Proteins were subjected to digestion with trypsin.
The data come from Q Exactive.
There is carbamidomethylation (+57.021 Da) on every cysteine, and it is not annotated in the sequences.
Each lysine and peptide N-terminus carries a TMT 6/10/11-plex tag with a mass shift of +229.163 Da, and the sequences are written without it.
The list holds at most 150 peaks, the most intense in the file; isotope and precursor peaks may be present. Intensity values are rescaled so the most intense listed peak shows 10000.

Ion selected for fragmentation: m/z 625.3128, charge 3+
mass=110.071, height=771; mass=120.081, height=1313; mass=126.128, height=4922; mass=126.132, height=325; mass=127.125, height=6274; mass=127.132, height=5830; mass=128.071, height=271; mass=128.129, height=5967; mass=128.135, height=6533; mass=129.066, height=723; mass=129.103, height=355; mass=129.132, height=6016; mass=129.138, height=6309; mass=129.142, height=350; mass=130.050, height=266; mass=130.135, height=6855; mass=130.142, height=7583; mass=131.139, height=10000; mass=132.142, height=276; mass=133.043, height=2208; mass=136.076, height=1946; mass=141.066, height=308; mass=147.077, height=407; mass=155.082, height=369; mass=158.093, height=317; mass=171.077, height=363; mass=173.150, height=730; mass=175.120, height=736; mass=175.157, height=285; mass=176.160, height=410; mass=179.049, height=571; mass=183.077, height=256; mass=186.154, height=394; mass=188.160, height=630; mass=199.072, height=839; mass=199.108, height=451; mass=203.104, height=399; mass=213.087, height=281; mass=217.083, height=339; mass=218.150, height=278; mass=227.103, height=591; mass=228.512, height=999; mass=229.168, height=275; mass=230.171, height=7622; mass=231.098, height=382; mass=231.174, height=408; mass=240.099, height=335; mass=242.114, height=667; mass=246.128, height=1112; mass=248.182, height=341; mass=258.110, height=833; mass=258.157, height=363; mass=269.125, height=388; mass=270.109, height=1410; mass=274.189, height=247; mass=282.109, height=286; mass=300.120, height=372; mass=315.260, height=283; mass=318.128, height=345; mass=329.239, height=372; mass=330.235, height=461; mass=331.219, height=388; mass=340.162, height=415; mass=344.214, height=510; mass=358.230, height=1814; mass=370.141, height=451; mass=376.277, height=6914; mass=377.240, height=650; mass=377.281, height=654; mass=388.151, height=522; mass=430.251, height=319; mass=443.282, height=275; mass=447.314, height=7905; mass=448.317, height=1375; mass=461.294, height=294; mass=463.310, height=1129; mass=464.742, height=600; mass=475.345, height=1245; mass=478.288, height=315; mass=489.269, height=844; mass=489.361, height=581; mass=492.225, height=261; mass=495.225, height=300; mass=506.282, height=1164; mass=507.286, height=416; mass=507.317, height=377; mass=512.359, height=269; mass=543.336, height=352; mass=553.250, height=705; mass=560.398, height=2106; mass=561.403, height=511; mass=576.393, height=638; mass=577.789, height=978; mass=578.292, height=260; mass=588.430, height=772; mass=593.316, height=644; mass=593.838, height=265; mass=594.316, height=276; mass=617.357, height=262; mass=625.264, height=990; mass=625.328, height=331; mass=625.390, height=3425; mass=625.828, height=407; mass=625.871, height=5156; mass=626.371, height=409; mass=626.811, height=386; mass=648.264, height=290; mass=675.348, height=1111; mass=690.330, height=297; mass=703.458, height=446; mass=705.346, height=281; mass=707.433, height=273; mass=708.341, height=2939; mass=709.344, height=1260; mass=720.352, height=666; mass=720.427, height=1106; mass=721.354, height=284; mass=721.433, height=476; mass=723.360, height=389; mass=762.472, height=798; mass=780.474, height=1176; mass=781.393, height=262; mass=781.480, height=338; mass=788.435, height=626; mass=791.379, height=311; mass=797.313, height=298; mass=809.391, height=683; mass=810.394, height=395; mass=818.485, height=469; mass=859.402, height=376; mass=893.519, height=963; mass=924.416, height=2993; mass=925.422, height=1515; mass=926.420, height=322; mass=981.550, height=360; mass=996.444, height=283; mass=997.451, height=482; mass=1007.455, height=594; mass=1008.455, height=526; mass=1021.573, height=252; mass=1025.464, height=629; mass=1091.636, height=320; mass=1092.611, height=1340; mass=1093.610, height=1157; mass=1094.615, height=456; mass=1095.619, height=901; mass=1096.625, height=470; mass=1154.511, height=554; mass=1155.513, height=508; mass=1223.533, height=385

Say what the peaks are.
y1+: 376.277
y2+: 447.314
y3+: 560.398
y4+: 720.427
b1+: 377.240
b2+: 506.282
b3+: 593.316
b4+: 708.341
b5+: 809.391
b6+: 924.416
b7+: 1025.464
b8+: 1154.511
b4-H2O+: 690.330
b5-H2O+: 791.379
b7-H2O+: 1007.455
a2+: 478.288
a5+: 781.393
internal-TDT-H2O: 300.120
internal-TDT: 318.128
Imm-F: 120.081
Imm-C(cam): 133.043
cleaved tag: 230.171
tag reporter: 126.128
tag reporter: 126.132
tag reporter: 127.125
tag reporter: 127.132
tag reporter: 128.129
tag reporter: 128.135
tag reporter: 129.132
tag reporter: 129.138
tag reporter: 129.142
tag reporter: 130.135
tag reporter: 130.142
tag reporter: 131.139
tag reporter M+1: 132.142
cleaved tag M+1: 231.174
y1+ M+1: 377.281
y2+ M+1: 448.317
b2+ M+1: 507.286
y3+ M+1: 561.403
b3+ M+1: 594.316
b4+ M+1: 709.344
y4+ M+1: 721.433
b5+ M+1: 810.394
b6+ M+1: 925.422
b6+ M+2: 926.420
b7-H2O+ M+1: 1008.455
b8+ M+1: 1155.513

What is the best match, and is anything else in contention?
FESDTDTECIAK, probability 99%

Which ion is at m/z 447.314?
The ion y2+ accounts for m/z 447.314: the last 2 residues (AK), charge 1+.

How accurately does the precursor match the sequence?
The calculated m/z is 625.3133, so the error is -0.8 ppm.

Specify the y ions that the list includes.
y1, y2, y3 and y4.